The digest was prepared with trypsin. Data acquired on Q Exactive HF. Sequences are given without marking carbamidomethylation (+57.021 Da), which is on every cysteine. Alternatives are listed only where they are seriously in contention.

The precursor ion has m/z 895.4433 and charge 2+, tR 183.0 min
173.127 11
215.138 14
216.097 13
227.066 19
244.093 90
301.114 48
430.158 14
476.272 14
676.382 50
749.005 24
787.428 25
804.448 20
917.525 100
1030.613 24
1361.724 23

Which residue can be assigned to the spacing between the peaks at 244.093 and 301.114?
The residue matching the gap of 57.021 is glycine (G), residue mass 57.021.

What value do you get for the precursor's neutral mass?
Result 1788.872 Da; calc: (m/z − 1.00728) × 2.

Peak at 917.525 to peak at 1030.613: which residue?
The observed gap, 113.088, agrees with the residue mass of leucine or isoleucine (L/I), 113.084.

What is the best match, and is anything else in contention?
DQGEDQSIIQSLESIK
Match confidence: very strong
Other possibilities: -

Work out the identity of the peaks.
ion	m/z
y8+	917.525
b2+	244.093
y6+	676.382
b3+	301.114
y7-NH3+	787.428
y9+	1030.613
y7+	804.448
b2-NH3+	227.066
b4+	430.158
y4+	476.272
a2+	216.097

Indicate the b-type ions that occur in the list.
b2, b3 and b4.

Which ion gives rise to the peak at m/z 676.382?
The peak at m/z 676.382 comes from y6+, that is, the last 6 residues (SLESIK), charge 1+.

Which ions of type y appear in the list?
y4, y6, y7, y8 and y9.